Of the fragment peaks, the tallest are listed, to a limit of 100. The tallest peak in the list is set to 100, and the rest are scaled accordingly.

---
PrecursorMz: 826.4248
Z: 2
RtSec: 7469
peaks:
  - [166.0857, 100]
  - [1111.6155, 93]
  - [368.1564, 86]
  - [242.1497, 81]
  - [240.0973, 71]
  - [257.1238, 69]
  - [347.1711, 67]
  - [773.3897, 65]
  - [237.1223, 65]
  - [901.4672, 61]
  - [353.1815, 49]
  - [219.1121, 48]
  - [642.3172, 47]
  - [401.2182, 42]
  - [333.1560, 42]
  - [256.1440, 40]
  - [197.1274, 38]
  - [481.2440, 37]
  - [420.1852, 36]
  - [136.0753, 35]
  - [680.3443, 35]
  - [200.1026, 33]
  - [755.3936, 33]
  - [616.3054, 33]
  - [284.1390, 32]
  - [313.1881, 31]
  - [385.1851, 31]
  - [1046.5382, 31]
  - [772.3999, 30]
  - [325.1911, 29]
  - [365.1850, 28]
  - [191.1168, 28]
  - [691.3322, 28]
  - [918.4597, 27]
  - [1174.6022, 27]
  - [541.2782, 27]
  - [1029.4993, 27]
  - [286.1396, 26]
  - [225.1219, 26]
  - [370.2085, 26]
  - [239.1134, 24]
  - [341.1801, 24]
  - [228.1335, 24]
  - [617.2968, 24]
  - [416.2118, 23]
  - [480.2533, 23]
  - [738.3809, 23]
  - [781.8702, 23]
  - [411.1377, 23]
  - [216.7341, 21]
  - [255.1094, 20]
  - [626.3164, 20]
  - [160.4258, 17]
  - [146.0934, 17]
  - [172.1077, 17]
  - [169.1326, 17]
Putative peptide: FANSLTGVQQQLQAF [99%]
Formula: C74H114N20O23
Calculated mass: 1650.8366 Da
Organism: Homo sapiens
Precursor neutral mass: 1650.835 Da
Termini: one end was not made by the enzyme
Explained peaks:
y1	166.0857
a2	191.1168
b2	219.1121
y2	237.1223
internal LQA	313.1881
b3	333.1560
y3-H2O	347.1711
y3	365.1850
internal QQL	370.2085
internal NSLT	416.2118
b4	420.1852
b6-H2O	616.3054
b6-NH3	617.2968
b7	691.3322
b8-H2O	772.3999
b8-NH3	773.3897
b9	918.4597
b10-NH3	1029.4993
b10	1046.5382
b11	1174.6022

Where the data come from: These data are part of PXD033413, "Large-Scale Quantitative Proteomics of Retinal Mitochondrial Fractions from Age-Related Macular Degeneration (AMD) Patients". The sample was taken from Homo sapiens. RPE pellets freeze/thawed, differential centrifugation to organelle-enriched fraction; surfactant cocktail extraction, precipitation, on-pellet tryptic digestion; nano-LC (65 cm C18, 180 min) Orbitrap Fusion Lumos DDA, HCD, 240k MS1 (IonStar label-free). Sample conditions: material: retinal pigment epithelium, organelle-enriched fraction; clinical group: early AMD (Minnesota Grading System stage 2). Protein digestion was performed with trypsin. The spectra were recorded on Orbitrap Fusion Lumos.